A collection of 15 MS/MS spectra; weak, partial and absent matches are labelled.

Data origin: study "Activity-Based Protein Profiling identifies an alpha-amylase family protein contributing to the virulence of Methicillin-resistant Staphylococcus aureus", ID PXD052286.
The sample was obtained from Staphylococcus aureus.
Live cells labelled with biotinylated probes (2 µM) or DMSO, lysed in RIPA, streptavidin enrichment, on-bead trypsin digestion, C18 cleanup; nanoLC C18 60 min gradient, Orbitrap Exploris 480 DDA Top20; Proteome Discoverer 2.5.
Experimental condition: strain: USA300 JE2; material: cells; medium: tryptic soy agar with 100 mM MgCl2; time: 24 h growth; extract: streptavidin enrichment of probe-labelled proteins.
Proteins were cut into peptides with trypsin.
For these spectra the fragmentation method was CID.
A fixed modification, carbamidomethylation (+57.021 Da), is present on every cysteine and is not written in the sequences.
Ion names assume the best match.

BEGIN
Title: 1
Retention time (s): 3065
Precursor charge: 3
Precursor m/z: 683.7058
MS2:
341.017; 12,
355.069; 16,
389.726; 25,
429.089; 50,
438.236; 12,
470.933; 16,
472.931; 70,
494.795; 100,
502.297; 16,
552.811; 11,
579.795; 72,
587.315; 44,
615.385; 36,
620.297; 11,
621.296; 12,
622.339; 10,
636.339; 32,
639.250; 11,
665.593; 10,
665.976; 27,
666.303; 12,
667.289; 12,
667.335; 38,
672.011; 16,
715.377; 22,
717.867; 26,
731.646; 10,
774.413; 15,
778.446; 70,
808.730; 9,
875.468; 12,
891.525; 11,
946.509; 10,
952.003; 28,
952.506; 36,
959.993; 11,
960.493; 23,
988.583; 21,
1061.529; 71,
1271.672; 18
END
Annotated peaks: y6 2+ at 389.73, y8 2+ at 494.80, y4 at 502.30, y5 at 615.39, y6 at 778.45, b7 at 875.47, y7 at 891.53, b8 at 946.51, y16-NH3 2+ at 959.99, y16-NH3 2+ 13C at 960.49, y8 at 988.58, b9 at 1061.53, b11 at 1271.67
Candidate: LPFIEFQADPIYINQIK
P(correct): 90%
Intensity explained: 40%
Precursor neutral mass: 2048.096 Da

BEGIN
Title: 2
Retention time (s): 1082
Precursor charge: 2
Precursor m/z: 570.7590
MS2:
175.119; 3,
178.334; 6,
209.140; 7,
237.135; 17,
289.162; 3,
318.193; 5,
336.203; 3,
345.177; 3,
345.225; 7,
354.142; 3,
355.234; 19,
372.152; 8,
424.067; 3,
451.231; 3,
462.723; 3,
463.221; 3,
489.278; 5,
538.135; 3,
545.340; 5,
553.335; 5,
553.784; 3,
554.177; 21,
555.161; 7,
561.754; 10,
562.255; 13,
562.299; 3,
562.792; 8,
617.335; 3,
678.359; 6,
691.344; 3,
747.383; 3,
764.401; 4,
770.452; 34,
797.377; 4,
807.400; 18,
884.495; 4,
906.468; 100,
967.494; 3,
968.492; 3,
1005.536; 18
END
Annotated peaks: y1 at 175.12, y2 at 289.16, y7 2+ at 462.72, y4 at 489.28, p-H2O 2+ at 561.75, p-H2O 2+ 13C at 562.26, y5 at 617.34, y6-NH3 at 747.38, y6 at 764.40
Candidate: DTCFQTVNR
P(correct): 90%
Intensity explained: 12%
Precursor neutral mass: 1139.503 Da

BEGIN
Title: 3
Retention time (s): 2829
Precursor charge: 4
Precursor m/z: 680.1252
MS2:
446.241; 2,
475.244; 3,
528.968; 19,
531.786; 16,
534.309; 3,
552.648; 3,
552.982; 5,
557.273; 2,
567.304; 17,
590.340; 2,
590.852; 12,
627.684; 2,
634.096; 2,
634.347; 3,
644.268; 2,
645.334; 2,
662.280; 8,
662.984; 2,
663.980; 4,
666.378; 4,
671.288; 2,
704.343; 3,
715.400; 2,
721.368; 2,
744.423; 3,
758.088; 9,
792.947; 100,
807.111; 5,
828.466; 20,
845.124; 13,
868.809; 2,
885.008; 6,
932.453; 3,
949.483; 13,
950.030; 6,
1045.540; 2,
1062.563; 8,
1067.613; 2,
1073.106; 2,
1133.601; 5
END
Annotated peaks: b4 at 446.24, y15 3+ at 528.97, y16 3+ at 552.65, y16 3+ 13C at 552.98, b6-NH3 at 557.27, y17 3+ at 590.34, y24 4+ at 634.10, y24 4+ 13C at 634.35, y12 2+ at 666.38, b7-NH3 at 704.34, y20 3+ at 715.40, b7 at 721.37, y14 2+ at 744.42, y22 3+ at 758.09, y15 2+ at 792.95, y23 3+ at 807.11, y16 2+ at 828.47, y24 3+ at 845.12, y25 3+ at 868.81, y17 2+ at 885.01, b9-NH3 at 932.45, b9 at 949.48, b10-NH3 at 1045.54, b10 at 1062.56, b11 at 1133.60
Candidate: LANFGAFVEIAPGVQGLVHISEIAHK
P(correct): 90%
Intensity explained: 74%
Taxon: Staphylococcus aureus
Precursor neutral mass: 2716.472 Da

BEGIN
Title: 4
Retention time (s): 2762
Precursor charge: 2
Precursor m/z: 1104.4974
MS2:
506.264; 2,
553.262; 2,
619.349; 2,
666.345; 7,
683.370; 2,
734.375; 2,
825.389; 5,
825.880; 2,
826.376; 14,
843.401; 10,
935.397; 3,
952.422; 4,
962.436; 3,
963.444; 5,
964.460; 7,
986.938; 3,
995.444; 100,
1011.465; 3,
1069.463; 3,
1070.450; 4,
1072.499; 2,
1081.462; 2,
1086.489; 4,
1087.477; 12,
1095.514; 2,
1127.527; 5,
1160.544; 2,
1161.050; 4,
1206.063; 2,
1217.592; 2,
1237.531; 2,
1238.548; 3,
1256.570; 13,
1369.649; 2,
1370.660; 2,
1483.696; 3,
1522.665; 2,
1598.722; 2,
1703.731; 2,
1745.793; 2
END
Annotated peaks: y4 at 506.26, y5 at 619.35, y6 at 734.38, b8-NH3 at 935.40, b8 at 952.42, y16-CH4SO 2+ at 963.44, y8 at 964.46, y16-NH3 2+ at 986.94, y16 2+ at 995.44, p-CH4SO 2+ at 1072.50, b9 at 1081.46, y9 at 1127.53, y10-H2O at 1238.55, y10 at 1256.57, y11 at 1369.65, y11 13C at 1370.66, y12 at 1483.70, y13 at 1598.72, y14 at 1745.79
Candidate: AFPM[Oxidation]FDNIEYTEDIEVMK
P(correct): 99%
Intensity explained: 65%
Taxon: Staphylococcus aureus
Precursor neutral mass: 2206.980 Da

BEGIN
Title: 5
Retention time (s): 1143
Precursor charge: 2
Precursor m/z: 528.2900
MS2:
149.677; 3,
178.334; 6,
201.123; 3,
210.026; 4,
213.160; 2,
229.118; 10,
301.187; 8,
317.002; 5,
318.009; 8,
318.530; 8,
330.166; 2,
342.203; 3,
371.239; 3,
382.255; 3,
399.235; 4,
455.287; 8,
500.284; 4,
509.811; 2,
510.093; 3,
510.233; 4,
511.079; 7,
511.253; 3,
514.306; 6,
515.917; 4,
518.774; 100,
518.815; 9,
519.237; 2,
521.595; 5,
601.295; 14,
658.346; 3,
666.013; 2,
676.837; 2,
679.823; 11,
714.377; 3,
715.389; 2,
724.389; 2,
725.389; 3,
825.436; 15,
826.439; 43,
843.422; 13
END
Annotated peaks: b2 at 213.16, b3 at 342.20, b4 at 455.29, y5 at 601.30, y6 at 714.38, y7 at 843.42
Candidate: IVEIPDNQK
P(correct): 90%
Intensity explained: 12%
Precursor neutral mass: 1054.565 Da

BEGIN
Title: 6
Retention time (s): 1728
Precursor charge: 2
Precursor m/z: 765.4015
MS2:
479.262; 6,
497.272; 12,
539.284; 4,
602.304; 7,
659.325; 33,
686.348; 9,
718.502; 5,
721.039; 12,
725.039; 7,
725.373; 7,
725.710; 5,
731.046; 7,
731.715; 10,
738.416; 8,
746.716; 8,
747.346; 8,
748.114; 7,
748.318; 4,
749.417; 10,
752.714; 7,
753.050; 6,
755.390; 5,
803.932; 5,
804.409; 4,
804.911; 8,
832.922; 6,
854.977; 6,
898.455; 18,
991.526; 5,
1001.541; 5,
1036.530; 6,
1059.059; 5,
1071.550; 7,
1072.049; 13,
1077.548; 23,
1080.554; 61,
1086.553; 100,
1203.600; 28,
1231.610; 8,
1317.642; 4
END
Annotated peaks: b5 at 539.28, y11 2+ at 602.30, y12 2+ at 659.33, y7 at 749.42, b9 at 991.53, y11 at 1203.60, y12 at 1317.64
Candidate: VLNPDNQPIFGTSK
P(correct): 90%
Intensity explained: 18%
Precursor neutral mass: 1528.788 Da

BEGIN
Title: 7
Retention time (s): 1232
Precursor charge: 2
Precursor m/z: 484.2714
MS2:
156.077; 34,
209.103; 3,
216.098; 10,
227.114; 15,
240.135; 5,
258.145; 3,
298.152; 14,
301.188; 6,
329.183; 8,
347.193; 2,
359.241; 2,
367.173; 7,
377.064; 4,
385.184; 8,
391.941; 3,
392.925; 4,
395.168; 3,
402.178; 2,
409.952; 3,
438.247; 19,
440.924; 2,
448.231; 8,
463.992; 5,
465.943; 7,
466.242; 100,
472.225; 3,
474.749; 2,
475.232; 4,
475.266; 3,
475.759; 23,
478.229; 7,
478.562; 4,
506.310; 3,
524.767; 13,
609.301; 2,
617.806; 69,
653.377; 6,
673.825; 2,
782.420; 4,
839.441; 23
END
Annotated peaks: y3 at 359.24, p-H2O 2+ at 475.27, p-NH3 2+ at 475.76, y4 at 506.31, b5 at 609.30, y5 at 653.38, y6 at 782.42, y7 at 839.44
Candidate: KGEFFIAR
P(correct): 90%
Intensity explained: 15%
Taxon: Staphylococcus aureus
Precursor neutral mass: 966.528 Da

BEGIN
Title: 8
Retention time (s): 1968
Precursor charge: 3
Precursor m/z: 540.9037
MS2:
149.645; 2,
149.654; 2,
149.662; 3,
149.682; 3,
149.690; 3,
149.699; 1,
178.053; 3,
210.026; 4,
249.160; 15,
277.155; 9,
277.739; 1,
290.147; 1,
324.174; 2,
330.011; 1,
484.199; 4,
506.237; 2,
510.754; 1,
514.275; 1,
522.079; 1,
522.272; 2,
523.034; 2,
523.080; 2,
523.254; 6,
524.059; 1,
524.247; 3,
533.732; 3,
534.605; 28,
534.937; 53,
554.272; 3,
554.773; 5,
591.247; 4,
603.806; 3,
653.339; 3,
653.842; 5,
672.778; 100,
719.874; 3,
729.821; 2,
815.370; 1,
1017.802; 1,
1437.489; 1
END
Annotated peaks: a2 at 249.16, b2 at 277.16, y2 at 290.15, y7 2+ at 484.20, y8 2+ at 533.73, y9 2+ at 591.25, y10 2+ at 672.78
Candidate: YIYDVYFDHDDR
P(correct): 90%
Intensity explained: 47%
Taxon: Staphylococcus aureus
Precursor neutral mass: 1619.689 Da

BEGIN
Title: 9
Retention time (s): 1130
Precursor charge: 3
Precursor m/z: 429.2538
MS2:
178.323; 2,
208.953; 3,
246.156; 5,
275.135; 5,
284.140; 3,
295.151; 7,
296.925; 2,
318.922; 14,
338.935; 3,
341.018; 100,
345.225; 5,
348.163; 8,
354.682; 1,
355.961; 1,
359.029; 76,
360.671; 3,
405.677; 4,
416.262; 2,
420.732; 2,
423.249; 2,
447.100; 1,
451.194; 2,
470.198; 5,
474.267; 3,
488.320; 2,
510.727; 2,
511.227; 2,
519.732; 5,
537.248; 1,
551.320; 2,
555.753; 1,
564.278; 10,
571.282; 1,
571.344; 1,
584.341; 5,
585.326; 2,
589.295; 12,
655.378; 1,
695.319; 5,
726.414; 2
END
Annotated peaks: p-H2O 3+ at 423.25, y4 at 488.32
Candidate: KPGESVTVTVIR
P(correct): 60%
Precursor neutral mass: 1284.740 Da

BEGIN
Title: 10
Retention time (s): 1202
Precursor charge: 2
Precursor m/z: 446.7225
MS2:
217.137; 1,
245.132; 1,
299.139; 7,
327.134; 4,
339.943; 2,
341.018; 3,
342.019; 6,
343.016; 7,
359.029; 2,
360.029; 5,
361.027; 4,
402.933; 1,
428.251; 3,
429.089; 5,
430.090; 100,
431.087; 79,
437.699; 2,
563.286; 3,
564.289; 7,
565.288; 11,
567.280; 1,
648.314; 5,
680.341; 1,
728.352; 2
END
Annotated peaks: a2 at 217.14, b2 at 245.13, y5 at 648.31
Candidate: IMEVMNR
P(correct): 60%
Precursor neutral mass: 891.430 Da

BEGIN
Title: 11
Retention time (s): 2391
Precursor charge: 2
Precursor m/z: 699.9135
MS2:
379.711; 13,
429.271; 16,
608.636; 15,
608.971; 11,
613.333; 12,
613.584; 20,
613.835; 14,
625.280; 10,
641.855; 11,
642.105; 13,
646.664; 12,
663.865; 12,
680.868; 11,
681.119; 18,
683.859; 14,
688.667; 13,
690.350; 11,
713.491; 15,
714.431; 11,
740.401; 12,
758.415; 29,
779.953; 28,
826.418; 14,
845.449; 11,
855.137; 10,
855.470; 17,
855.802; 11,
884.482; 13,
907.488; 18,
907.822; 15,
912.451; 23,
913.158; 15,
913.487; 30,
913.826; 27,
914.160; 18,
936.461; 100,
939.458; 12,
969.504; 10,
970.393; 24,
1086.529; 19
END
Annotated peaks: y7 at 713.49
Candidate: LDQETVGLLIVAK
P(correct): 60%
Precursor neutral mass: 1397.812 Da

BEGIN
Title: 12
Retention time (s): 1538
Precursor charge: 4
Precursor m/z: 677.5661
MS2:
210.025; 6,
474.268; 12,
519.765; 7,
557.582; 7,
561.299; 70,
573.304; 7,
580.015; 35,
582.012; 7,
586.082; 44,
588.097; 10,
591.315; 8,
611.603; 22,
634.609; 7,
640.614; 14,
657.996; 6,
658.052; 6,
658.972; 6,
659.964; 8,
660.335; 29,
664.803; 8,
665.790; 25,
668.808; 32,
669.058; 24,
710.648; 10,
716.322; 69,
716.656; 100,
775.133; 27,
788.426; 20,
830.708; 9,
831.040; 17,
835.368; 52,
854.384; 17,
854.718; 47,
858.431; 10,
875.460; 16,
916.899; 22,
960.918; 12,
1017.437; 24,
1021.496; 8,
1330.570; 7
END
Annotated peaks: y4 at 474.27, y9 2+ at 519.77, y5 at 561.30, b11 2+ at 665.79, y7 at 788.43, b15 2+ at 835.37, y8-NH3 at 858.43, y8 at 875.46, b16 2+ at 916.90, b18 2+ at 1017.44, y9-NH3 at 1021.50, b11 at 1330.57
Candidate: SPNTEIYQHEMPGGQYSNLSQQAK
P(correct): 90%
Intensity explained: 31%
Taxon: Staphylococcus aureus
Precursor neutral mass: 2706.235 Da

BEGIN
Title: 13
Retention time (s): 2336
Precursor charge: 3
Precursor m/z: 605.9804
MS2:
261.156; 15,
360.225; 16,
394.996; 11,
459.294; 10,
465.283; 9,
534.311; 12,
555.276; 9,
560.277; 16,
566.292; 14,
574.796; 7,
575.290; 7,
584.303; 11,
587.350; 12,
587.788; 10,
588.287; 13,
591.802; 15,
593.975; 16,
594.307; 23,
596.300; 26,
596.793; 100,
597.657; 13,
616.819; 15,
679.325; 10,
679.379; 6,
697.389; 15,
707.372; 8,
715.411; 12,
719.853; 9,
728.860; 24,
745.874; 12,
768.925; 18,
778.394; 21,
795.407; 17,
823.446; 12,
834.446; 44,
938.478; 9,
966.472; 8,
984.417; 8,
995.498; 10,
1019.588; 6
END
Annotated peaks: y2 at 261.16, y3 at 360.23, y4 at 459.29, y10 2+ at 560.28, b5-H2O at 566.29, b5 at 584.30, y5 at 587.35, y11 2+ at 616.82, b6-H2O at 679.38, b6 at 697.39, y6 at 715.41
Candidate: ENINLLTDGMQQVVNK
P(correct): 90%
Intensity explained: 22%
Precursor neutral mass: 1814.919 Da

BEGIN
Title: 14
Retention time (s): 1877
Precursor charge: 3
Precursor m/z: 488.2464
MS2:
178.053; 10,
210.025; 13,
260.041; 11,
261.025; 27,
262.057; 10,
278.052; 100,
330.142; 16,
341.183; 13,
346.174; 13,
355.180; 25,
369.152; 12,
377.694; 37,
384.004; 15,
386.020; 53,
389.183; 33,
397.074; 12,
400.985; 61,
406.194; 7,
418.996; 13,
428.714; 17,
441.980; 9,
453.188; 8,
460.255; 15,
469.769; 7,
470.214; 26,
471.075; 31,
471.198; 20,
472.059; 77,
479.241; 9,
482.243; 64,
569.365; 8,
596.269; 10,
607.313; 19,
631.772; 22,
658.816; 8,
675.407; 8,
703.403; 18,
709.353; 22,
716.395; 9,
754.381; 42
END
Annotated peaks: b6-H2O 2+ at 346.17, b6 2+ at 355.18, y6 2+ at 377.69, b7 2+ at 428.71, b8 2+ at 479.24, p-H2O 3+ at 482.24, b5 at 596.27, y5 at 607.31, b11 2+ at 658.82, b6 at 709.35, y6 at 754.38
Candidate: LHDETLFTEMVK
P(correct): 90%
Intensity explained: 28%
Precursor neutral mass: 1461.717 Da

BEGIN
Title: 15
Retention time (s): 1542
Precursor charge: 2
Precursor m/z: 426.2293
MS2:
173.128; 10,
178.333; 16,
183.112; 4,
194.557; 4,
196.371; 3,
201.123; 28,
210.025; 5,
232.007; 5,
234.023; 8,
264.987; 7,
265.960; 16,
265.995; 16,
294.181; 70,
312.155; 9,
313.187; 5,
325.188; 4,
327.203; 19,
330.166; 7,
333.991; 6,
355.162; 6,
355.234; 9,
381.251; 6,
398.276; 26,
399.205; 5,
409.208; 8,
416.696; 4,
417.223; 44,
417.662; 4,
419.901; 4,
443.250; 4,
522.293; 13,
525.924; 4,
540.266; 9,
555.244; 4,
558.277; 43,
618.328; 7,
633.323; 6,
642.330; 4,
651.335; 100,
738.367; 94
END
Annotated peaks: a2 at 173.13, b2-H2O at 183.11, b2 at 201.12, y2 at 294.18, b3-H2O at 312.16, b3 at 330.17, y3 at 409.21, p-H2O 2+ at 417.22, b4 at 443.25, y4 at 522.29, b5-H2O at 540.27, b5 at 558.28, y5-H2O at 633.32, y5 at 651.34, y6 at 738.37
Candidate: ISELDFK
P(correct): 99%
Intensity explained: 69%
Taxon: Staphylococcus aureus
Precursor neutral mass: 850.444 Da